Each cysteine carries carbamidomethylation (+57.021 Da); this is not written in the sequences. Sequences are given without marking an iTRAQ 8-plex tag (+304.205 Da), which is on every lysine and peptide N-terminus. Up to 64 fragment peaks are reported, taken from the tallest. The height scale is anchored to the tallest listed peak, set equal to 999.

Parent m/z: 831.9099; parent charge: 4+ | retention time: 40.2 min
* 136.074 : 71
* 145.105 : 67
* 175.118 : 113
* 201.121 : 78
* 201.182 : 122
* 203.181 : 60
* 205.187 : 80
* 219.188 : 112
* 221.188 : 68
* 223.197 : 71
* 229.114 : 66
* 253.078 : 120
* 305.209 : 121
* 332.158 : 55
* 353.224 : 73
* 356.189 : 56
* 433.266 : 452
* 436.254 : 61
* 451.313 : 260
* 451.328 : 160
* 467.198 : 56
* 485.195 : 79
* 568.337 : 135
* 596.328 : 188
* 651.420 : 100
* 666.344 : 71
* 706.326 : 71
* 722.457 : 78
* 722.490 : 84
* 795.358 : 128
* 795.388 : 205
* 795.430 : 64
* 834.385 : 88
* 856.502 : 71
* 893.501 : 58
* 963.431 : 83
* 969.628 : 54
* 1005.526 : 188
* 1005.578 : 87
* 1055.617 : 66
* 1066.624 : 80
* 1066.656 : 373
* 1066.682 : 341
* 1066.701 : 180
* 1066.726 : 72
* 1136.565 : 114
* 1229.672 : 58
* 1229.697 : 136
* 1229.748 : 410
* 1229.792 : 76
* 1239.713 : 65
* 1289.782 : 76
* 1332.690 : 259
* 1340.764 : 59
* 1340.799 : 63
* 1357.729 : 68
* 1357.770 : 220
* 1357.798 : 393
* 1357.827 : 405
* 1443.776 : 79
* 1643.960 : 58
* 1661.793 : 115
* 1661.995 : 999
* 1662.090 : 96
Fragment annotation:
- b1 +M, 436.254
- b3 +TE, 666.344
- b4 +E, 795.388
- b6 +PL, 1005.526
- b7 +M, 1136.565
- y4-NH3²⁺, 353.224
- y10-NH3²⁺, 596.328
- immonium Y, 136.074
Peptide candidates:
#1 MTEEPLMCAYCVTEPGAGSDVASIK 0.90
Mods: only the fixed ones
Molecular formula: C127[13C]14H230N34[15N]2O47S4
Calculated mass: 3323.6007 Da
Intensity explained: 11%
Bond coverage: 5 of 24
Taxon: Felis catus
Observed mass: 3323.610 Da
Order not fixed by the main ion series: T2-E3, P5-L6, C8-K25

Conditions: Sample source (organism): Felis catus. Experimental condition: time: 7 days post-infection. Proteins were proteolysed with trypsin. Acquisition instrument: TripleTOF 5600.